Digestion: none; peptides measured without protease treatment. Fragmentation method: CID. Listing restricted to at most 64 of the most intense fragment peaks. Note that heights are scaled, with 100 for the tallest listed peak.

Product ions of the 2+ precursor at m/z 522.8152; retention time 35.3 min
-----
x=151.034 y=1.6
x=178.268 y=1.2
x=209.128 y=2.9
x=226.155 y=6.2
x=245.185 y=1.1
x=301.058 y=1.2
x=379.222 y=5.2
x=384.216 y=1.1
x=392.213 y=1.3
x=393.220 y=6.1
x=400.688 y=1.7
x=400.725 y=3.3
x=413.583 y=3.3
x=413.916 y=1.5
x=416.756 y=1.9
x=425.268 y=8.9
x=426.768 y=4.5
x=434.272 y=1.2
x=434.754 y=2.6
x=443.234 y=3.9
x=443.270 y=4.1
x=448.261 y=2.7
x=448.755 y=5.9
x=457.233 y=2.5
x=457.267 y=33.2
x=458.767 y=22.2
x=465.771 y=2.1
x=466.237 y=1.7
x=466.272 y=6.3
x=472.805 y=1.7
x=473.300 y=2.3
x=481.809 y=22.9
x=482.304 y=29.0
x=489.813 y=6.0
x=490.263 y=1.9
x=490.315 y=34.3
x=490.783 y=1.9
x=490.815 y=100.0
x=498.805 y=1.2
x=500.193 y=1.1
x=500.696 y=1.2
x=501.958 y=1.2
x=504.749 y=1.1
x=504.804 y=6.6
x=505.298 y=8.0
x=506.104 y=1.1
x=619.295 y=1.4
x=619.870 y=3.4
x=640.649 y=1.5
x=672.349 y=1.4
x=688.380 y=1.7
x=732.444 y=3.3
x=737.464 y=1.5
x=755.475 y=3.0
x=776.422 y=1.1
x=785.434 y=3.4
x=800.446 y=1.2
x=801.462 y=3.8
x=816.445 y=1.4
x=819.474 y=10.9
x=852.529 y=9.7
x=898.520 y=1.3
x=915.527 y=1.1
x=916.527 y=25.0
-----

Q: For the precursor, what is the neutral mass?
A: 1043.616 Da; that is (m/z − 1.00728) times 2.

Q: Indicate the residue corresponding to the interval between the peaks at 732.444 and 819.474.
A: With a residue mass of 87.032, serine (S) matches the gap of 87.030.

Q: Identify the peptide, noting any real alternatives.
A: KPSARM(ox)LLL, high

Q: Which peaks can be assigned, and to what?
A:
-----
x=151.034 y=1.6 unknown
x=178.268 y=1.2 unknown
x=209.128 y=2.9 b2-NH3+
x=226.155 y=6.2 b2+
x=245.185 y=1.1 y2+
x=301.058 y=1.2 unknown
x=379.222 y=5.2 unknown
x=384.216 y=1.1 unknown
x=392.213 y=1.3 b7-NH3++
x=393.220 y=6.1 unknown
x=400.688 y=1.7 unknown
x=400.725 y=3.3 b7++
x=413.583 y=3.3 unknown
x=413.916 y=1.5 unknown
x=416.756 y=1.9 unknown
x=425.268 y=8.9 unknown
x=426.768 y=4.5 y8-CH4SO++
x=434.272 y=1.2 unknown
x=434.754 y=2.6 unknown
x=443.234 y=3.9 unknown
x=443.270 y=4.1 unknown
x=448.261 y=2.7 b8-H2O++
x=448.755 y=5.9 b8-NH3++
x=457.233 y=2.5 unknown
x=457.267 y=33.2 b8++
x=458.767 y=22.2 y8++
x=465.771 y=2.1 unknown
x=466.237 y=1.7 unknown
x=466.272 y=6.3 unknown
x=472.805 y=1.7 unknown
x=473.300 y=2.3 unknown
x=481.809 y=22.9 unknown
x=482.304 y=29.0 unknown
x=489.813 y=6.0 unknown
x=490.263 y=1.9 unknown
x=490.315 y=34.3 unknown
x=490.783 y=1.9 unknown
x=490.815 y=100.0 prec-CH4SO++
x=498.805 y=1.2 unknown
x=500.193 y=1.1 unknown
x=500.696 y=1.2 unknown
x=501.958 y=1.2 unknown
x=504.749 y=1.1 unknown
x=504.804 y=6.6 unknown
x=505.298 y=8.0 unknown
x=506.104 y=1.1 unknown
x=619.295 y=1.4 unknown
x=619.870 y=3.4 unknown
x=640.649 y=1.5 unknown
x=672.349 y=1.4 PSARM(ox)L internal
x=688.380 y=1.7 unknown
x=732.444 y=3.3 y6+
x=737.464 y=1.5 unknown
x=755.475 y=3.0 y7-CH4SO+
x=776.422 y=1.1 unknown
x=785.434 y=3.4 unknown
x=800.446 y=1.2 b7+
x=801.462 y=3.8 y7-H2O+
x=816.445 y=1.4 unknown
x=819.474 y=10.9 y7+
x=852.529 y=9.7 y8-CH4SO+
x=898.520 y=1.3 y8-H2O+
x=915.527 y=1.1 unknown
x=916.527 y=25.0 y8+
-----

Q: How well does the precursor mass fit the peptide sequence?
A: By calculation the m/z is 522.8153, which means an error of -0.3 ppm.

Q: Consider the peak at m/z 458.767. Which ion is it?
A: The annotation at m/z 458.767 is y8++, which stands for the last 8 residues (PSARMLLL), charge 2+.

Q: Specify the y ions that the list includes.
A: y2, y6, y7 and y8.

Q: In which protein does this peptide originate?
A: Pyridoxine-5'-phosphate oxidase (PNPO, Q9NVS9), residues 91 to 99.